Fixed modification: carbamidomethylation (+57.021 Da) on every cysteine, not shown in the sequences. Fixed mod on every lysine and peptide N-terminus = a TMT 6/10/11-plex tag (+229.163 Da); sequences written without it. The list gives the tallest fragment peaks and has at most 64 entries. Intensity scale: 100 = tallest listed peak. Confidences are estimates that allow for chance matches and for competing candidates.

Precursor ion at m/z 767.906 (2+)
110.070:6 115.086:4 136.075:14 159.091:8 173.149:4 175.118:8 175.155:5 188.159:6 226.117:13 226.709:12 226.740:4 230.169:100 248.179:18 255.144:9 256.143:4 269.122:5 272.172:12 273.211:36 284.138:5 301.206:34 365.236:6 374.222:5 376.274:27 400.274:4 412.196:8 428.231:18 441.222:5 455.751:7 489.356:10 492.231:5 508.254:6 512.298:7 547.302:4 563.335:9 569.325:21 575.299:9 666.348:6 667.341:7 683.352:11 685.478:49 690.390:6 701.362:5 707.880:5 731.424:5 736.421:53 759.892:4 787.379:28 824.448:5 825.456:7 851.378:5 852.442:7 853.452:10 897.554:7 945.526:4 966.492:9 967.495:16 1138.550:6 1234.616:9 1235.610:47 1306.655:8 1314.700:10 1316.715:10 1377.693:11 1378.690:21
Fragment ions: {"y1": 175.118, "y2": 272.172, "y5": 683.352, "y7": 966.492, "y10": 1234.616, "b1": 301.206, "b4": 569.325, "b6": 852.442, "y2-NH3": 255.144, "y3-NH3": 441.222, "y5-NH3": 666.348, "a1": 273.211, "a6": 824.448, "int. PGN": 269.122, "int. WPQ": 412.196, "W immonium": 159.091, "whole tag": 230.169}
Best candidate: APGNPWPQWPR
How sure: confident
Mods: only the fixed ones
Chemical formula: C70[13C]4H104N19[15N]O16
Calculated monoisotopic mass: 1533.8044 Da
Bonds covered: 5 of 10

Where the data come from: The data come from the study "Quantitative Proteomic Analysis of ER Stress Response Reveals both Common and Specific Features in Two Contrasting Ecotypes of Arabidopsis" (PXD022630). The biological source of the sample is Arabidopsis thaliana. Conditions of this sample: material: whole seedlings. Peptides were produced with trypsin as the protease. Acquisition: HCD on Q Exactive.